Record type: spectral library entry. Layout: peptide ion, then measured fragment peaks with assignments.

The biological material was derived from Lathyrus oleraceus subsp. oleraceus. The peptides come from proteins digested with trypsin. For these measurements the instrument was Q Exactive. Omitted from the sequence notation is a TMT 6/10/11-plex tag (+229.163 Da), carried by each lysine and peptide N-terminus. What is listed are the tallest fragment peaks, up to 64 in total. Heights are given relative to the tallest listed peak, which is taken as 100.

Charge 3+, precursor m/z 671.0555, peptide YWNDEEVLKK
110.07=2; 120.08=3; 136.08=5 = Y immonium; 159.09=9 = W immonium; 173.15=3; 175.16=2; 186.15=5; 188.16=5;
229.17=2; 230.17=66 = cleaved tag; 248.18=2; 253.25=100; 255.25=98; 257.26=81; 259.27=61; 301.13=2;
311.24=2; 315.26=3; 351.31=4; 365.24=10 = a1; 376.28=22 = y1; 393.23=18 = b1; 398.26=3; 473.35=3 = y4^2;
551.32=3 = a2; 575.41=2; 576.41=4; 578.41=5; 579.31=5 = b2; 689.49=2; 691.50=3; 693.36=4 = b3;
703.39=2; 716.93=3 = y8^2; 733.53=6 = y2; 789.56=2; 808.38=17 = b4; 846.62=4 = y3; 917.60=2; 920.61=2;
929.02=3; 937.42=7 = b5; 964.53=2; 1038.47=3 = a6; 1046.64=2; 1047.65=2; 1049.65=2; 1066.47=10 = b6;
1074.73=3 = y5; 1165.54=5 = b7; 1182.67=4; 1185.68=4; 1203.77=8 = y6; 1278.62=2 = b8; 1318.80=3 = y7; 1432.84=2 = y8;
1461.78=3; 1618.92=7 = y9; 1695.90=4; 1700.92=3; 1781.98=3; 1853.02=11; 1855.02=18; 2010.14=17
How sure: near certain